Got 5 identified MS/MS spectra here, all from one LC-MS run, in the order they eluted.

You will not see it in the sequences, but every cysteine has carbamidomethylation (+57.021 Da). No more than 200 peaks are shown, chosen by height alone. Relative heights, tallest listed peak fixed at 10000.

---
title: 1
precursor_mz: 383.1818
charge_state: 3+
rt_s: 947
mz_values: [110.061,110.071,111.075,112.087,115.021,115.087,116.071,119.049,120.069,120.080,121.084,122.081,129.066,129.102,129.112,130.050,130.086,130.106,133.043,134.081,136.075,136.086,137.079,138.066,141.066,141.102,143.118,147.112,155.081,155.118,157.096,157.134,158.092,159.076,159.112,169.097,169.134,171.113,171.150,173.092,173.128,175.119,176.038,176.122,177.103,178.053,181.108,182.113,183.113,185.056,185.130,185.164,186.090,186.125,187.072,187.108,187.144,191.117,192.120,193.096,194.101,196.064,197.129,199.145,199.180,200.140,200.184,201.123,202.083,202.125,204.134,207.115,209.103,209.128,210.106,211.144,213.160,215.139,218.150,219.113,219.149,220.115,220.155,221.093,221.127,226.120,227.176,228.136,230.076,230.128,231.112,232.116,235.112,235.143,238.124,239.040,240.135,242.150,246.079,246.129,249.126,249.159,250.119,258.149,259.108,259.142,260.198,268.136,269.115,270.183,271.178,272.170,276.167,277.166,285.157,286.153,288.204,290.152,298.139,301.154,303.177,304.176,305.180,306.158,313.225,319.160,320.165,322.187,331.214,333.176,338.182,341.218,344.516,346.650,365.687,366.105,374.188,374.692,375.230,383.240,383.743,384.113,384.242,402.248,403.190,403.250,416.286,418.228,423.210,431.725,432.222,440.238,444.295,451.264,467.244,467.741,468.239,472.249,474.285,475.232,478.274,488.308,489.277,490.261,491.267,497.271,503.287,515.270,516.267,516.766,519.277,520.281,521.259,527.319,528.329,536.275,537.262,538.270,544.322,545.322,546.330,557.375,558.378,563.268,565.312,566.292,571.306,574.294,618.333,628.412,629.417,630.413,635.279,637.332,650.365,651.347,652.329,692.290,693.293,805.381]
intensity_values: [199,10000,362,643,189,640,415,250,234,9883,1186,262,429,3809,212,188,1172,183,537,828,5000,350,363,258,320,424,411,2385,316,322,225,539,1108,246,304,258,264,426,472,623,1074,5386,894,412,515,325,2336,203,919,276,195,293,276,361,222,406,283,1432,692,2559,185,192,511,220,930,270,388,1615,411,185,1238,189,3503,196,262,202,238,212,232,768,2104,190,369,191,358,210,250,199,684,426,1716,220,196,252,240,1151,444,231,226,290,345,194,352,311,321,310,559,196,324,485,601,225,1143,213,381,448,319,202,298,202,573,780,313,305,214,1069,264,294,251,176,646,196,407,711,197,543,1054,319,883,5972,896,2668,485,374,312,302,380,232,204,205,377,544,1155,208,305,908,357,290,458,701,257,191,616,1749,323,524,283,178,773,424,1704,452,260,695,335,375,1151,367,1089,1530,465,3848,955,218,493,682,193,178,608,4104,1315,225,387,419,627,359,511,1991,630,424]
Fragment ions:
* 175.119 = y1
* 338.182 = y2
* 475.232 = y3
* 238.124 = y3²⁺
* 635.279 = y4
* 692.290 = y5
* 346.650 = y5²⁺
* 805.381 = y6
* 403.190 = y6²⁺
* 228.136 = b2
* 158.092 = y1-NH3
* 200.140 = a2
* 110.071 = imm(H)
* 112.087 = imm(R-NH3)
* 129.112 = imm(R)
* 133.043 = imm(C(cam))
* 136.075 = imm(Y)
* 111.075 = imm(H) iso1
* 137.079 = imm(Y) iso1
* 176.122 = y1 iso1
* 693.293 = y5 iso1
Top candidate: LNDLGCHYR
Certainty: high
Modifications: only the fixed ones
Monoisotopic mass: 1146.5240 Da
Bond coverage: 7 of 8

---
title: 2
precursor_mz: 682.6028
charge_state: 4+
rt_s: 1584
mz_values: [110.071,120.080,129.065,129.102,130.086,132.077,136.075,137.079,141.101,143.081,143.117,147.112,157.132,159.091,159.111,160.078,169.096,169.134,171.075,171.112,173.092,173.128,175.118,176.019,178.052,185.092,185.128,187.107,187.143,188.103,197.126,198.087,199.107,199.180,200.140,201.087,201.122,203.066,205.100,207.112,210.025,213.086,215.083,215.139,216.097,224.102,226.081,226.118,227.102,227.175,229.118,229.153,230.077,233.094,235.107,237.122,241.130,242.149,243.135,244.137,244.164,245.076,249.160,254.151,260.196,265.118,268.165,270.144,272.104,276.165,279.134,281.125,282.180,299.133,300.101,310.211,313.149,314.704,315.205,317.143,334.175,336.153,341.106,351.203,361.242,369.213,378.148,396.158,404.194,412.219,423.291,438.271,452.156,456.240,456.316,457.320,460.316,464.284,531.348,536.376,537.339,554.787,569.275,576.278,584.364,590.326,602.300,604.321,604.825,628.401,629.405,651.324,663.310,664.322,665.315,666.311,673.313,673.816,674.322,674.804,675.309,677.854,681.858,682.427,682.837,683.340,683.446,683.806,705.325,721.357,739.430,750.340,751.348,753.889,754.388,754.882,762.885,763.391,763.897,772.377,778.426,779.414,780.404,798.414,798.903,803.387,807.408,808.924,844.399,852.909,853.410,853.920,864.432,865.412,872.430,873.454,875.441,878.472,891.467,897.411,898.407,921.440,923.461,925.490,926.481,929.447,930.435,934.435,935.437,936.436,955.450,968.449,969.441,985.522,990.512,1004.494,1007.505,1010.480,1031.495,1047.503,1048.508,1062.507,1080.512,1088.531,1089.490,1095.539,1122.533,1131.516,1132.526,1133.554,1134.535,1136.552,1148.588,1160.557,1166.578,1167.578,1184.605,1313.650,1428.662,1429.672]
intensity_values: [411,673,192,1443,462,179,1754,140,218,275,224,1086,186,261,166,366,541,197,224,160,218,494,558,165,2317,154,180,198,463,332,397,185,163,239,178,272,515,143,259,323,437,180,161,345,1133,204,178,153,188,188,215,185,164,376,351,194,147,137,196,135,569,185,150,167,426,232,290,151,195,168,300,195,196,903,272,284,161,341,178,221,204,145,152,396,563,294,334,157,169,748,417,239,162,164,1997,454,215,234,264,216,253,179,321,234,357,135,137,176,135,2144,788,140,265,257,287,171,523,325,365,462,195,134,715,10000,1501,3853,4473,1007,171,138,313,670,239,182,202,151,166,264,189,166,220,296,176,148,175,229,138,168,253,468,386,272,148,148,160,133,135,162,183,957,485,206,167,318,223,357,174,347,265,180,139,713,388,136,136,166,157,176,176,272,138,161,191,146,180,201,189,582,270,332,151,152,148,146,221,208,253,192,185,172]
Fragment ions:
* 147.112 = y1
* 260.196 = y2
* 361.242 = y3
* 460.316 = y4
* 531.348 = y5
* 628.401 = y6
* 314.704 = y6²⁺
* 985.522 = y9
* 216.097 = b2
* 317.143 = b3
* 554.787 = b10²⁺
* 604.321 = b11²⁺
* 677.854 = b12²⁺
* 807.408 = b15²⁺
* 929.447 = b17²⁺
* 1134.535 = b21²⁺
* 129.102 = y1-H2O
* 130.086 = y1-NH3
* 739.430 = y7-NH3
* 198.087 = b2-H2O
* 299.133 = b3-H2O
* 412.219 = b4-H2O
* 762.885 = b14-H2O²⁺
* 763.391 = b14-NH3²⁺
* 798.414 = b15-H2O²⁺
* 798.903 = b15-NH3²⁺
* 188.103 = a2
* 268.165 = PAV internal
* 334.175 = VFS internal
* 336.153 = FST internal
* 369.213 = PAVT internal
* 110.071 = imm(H)
* 120.080 = imm(F)
* 315.205 = y6²⁺ iso1
* 604.825 = b11²⁺ iso1
* 629.405 = y6 iso1
* 763.897 = b14-NH3²⁺ iso1
Top candidate: NTTIPTKHSQVFSTAEDNQPAVTIK
Certainty: fairly high
Modifications: none
Monoisotopic mass: 2726.3875 Da
Bond coverage: 14 of 24
Looks chimeric with: MTYAFSSATCPK [z=2] - b2 233.094, y2 244.164, b3 396.158, y3 404.194, y5 576.278, y6 663.310, y7 750.340, y8 897.411, y9 968.449, y10 1131.516

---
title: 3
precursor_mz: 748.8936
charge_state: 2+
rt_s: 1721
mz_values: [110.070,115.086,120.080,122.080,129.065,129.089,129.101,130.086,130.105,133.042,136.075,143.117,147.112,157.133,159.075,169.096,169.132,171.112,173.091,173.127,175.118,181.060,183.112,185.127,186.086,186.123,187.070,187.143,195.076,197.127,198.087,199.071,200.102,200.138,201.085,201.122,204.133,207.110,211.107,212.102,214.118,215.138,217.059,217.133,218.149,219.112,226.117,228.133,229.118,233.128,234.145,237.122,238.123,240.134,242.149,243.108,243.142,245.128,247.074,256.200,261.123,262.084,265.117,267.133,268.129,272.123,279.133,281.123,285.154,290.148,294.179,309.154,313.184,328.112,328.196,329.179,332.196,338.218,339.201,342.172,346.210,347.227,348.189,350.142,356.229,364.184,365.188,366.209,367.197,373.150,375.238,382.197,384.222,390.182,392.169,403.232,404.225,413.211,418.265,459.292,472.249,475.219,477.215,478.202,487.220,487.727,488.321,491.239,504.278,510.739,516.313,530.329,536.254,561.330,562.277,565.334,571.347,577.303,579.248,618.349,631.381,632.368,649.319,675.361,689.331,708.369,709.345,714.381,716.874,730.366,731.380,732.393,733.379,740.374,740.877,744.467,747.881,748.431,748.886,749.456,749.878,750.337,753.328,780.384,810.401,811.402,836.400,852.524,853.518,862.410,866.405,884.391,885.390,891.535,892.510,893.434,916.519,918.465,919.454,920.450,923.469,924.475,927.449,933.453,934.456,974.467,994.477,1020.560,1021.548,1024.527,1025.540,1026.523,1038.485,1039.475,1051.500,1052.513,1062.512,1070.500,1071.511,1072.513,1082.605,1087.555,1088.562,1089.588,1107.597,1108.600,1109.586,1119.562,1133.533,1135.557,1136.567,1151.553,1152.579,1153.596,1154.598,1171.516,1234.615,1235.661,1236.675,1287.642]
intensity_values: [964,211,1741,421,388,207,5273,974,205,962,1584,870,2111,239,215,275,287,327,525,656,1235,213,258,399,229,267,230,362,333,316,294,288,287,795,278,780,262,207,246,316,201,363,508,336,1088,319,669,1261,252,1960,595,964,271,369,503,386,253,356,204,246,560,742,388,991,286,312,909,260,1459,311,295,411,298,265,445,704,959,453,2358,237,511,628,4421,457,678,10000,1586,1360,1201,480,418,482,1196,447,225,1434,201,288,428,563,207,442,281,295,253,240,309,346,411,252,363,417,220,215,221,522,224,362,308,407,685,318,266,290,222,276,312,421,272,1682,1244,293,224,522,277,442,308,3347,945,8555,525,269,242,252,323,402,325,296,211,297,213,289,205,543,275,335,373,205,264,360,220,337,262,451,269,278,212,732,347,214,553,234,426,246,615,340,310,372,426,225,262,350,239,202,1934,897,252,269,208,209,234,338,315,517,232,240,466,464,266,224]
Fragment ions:
* 147.112 = y1
* 218.149 = y2
* 346.210 = y3
* 459.292 = y4
* 530.329 = y5
* 631.381 = y6
* 744.467 = y7
* 891.535 = y8
* 1020.560 = y9
* 1107.597 = y10
* 618.349 = y11²⁺
* 675.361 = y12²⁺
* 262.084 = b2
* 390.182 = b3
* 477.215 = b4
* 753.328 = b6
* 866.405 = b7
* 1038.485 = b9
* 1151.553 = b10
* 129.101 = y1-H2O
* 130.086 = y1-NH3
* 200.138 = y2-H2O
* 201.122 = y2-NH3
* 328.196 = y3-H2O
* 329.179 = y3-NH3
* 1089.588 = y10-H2O
* 198.087 = b2-CH4SO
* 373.150 = b3-NH3
* 413.211 = b4-CH4SO
* 475.219 = b8-H2O²⁺
* 510.739 = b9-H2O²⁺
* 740.374 = precursor-NH3²⁺
* 748.886 = precursor²⁺
* 120.080 = imm(F)
* 130.105 = y1-H2O iso1
* 740.877 = precursor-NH3²⁺ iso1
* 1108.600 = y10 iso1
Top candidate: M(+15.99)NKSEFITALQAK
Certainty: high
Modifications: oxidation on M1
Monoisotopic mass: 1495.7705 Da
Bond coverage: 12 of 12

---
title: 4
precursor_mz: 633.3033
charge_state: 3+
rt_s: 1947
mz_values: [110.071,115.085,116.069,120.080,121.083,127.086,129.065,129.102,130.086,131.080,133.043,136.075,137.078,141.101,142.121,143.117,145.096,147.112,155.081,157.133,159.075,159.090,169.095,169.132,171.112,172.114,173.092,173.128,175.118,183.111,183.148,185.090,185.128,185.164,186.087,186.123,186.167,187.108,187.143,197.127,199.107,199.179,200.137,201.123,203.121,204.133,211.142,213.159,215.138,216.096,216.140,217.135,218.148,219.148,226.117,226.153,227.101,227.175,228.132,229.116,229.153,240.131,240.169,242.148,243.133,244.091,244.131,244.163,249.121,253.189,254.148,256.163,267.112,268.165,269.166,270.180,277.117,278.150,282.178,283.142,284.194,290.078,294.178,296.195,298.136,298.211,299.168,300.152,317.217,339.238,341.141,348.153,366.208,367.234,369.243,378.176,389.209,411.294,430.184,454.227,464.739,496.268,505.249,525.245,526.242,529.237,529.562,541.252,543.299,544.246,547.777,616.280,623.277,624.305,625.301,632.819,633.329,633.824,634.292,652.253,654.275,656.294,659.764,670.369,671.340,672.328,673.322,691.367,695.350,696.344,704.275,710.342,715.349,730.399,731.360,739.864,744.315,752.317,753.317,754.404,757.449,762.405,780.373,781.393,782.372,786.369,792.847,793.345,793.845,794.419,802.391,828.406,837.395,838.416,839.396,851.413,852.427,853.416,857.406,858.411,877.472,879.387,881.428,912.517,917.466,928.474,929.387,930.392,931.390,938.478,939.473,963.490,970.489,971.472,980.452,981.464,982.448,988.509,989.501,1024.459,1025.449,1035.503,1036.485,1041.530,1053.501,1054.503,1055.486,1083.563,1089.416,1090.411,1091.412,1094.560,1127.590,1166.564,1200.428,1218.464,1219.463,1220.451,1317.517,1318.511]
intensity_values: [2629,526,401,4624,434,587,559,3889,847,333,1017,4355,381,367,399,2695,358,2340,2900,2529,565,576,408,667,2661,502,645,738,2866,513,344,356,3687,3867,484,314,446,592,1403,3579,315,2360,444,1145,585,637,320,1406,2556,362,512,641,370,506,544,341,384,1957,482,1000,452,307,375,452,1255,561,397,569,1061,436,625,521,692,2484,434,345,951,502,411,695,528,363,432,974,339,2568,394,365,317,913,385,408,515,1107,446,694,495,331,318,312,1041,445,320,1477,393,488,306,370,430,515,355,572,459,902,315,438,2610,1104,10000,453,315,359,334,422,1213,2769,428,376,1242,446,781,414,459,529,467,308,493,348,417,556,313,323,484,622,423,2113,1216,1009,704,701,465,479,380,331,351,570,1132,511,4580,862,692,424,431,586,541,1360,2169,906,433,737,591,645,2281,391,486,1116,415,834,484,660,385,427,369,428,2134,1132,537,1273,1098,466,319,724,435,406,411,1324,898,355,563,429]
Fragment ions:
* 147.112 = y1
* 278.150 = y2
* 544.246 = y4
* 704.275 = y5
* 929.387 = y7
* 1089.416 = y8
* 1218.464 = y9
* 1317.517 = y10
* 744.315 = y12²⁺
* 792.847 = y13²⁺
* 215.138 = b2
* 129.102 = y1-H2O
* 130.086 = y1-NH3
* 526.242 = y4-H2O
* 1200.428 = y9-H2O
* 197.127 = b2-H2O
* 296.195 = b3-H2O
* 187.143 = a2
* 110.071 = imm(H)
* 133.043 = imm(C(cam))
* 216.140 = b2 iso1
* 793.345 = y13²⁺ iso1
* 793.845 = y13²⁺ iso2
* 930.392 = y7 iso1
* 931.390 = y7 iso2
* 1090.411 = y8 iso1
* 1091.412 = y8 iso2
* 1219.463 = y9 iso1
* 1318.511 = y10 iso1
Top candidate: LTVPGLVECPQCHEMK
Certainty: high
Modifications: only the fixed ones
Monoisotopic mass: 1896.8896 Da
Bond coverage: 11 of 15
Looks chimeric with: VLDGSVAVFCAK [z=2] - b2 213.159, y2 218.148, y3 378.176, y4 525.245, y6 695.350, y7 794.419

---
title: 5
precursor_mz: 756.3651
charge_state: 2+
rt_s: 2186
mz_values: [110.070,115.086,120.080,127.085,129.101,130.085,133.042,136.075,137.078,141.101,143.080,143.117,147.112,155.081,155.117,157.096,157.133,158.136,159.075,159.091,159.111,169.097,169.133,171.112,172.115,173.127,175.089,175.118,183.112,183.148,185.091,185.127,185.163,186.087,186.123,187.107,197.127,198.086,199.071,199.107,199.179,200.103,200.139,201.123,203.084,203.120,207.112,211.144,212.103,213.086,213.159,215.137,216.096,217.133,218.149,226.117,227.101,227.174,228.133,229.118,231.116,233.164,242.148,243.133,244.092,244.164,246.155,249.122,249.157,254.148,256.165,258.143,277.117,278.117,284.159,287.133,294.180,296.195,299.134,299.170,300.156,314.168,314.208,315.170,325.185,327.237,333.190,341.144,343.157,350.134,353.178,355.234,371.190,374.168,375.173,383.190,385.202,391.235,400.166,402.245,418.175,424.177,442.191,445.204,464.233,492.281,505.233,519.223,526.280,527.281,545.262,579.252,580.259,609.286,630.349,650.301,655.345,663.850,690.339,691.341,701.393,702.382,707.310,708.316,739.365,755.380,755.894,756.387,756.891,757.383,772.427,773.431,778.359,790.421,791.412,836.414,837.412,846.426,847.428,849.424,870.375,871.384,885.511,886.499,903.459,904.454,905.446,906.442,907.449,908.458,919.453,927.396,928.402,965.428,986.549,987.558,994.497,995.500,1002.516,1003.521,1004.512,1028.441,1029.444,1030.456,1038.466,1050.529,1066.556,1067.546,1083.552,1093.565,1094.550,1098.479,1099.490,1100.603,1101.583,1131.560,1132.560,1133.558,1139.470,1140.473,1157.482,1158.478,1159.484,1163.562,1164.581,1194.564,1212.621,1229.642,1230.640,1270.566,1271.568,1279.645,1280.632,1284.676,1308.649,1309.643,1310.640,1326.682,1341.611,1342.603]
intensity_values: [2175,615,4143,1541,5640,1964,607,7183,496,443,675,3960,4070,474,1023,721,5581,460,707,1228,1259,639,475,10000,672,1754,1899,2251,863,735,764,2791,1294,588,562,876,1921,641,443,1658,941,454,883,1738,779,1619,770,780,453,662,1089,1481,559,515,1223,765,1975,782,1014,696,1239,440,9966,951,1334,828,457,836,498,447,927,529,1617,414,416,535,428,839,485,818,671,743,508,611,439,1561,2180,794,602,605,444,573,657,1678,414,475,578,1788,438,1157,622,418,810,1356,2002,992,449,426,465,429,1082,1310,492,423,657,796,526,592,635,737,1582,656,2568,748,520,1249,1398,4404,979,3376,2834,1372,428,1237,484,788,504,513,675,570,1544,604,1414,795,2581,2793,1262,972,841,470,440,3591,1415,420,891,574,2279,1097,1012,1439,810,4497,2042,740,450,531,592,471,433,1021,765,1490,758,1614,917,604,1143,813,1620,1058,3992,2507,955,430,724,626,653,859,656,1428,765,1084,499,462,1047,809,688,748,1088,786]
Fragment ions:
* 147.112 = y1
* 333.190 = y2
* 464.233 = y3
* 579.252 = y4
* 707.310 = y6
* 870.375 = y7
* 927.396 = y8
* 1028.441 = y9
* 1157.482 = y10
* 1270.566 = y11
* 1341.611 = y12
* 171.112 = b2
* 242.148 = b3
* 355.234 = b4
* 129.101 = y1-H2O
* 130.085 = y1-NH3
* 1139.470 = y10-H2O
* 143.117 = a2
* 327.237 = a4
* 244.092 = GAD internal
* 256.165 = AAI internal
* 314.168 = AIE internal
* 385.202 = AAIE internal
* 136.075 = imm(Y)
* 159.091 = imm(W)
* 137.078 = imm(Y) iso1
* 172.115 = b2 iso1
* 580.259 = y4 iso1
* 708.316 = y6 iso1
* 871.384 = y7 iso1
* 928.402 = y8 iso1
* 1029.444 = y9 iso1
* 1030.456 = y9 iso2
* 1140.473 = y10-H2O iso1
* 1158.478 = y10 iso1
* 1159.484 = y10 iso2
* 1271.568 = y11 iso1
* 1342.603 = y12 iso1
Top candidate: VAAIETGYGADMWK
Certainty: high
Modifications: none
Monoisotopic mass: 1510.7126 Da
Bond coverage: 11 of 13
Looks chimeric with: AMASGVSACLATPFK [z=2] - b2 203.084, y2 294.180, b5 418.175, y4 492.281, y9 994.497, y10 1093.565, y13 1308.649

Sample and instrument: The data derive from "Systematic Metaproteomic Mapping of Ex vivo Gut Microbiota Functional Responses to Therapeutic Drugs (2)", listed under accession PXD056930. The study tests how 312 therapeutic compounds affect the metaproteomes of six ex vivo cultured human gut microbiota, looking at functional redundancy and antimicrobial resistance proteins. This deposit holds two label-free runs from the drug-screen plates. Recorded for this sample: organism: human gut metagenome; material: feces (ex vivo cultured gut microbiota). Digestion of the proteins employed trypsin. Spectra from Orbitrap Exploris 480, fragmentation method HCD.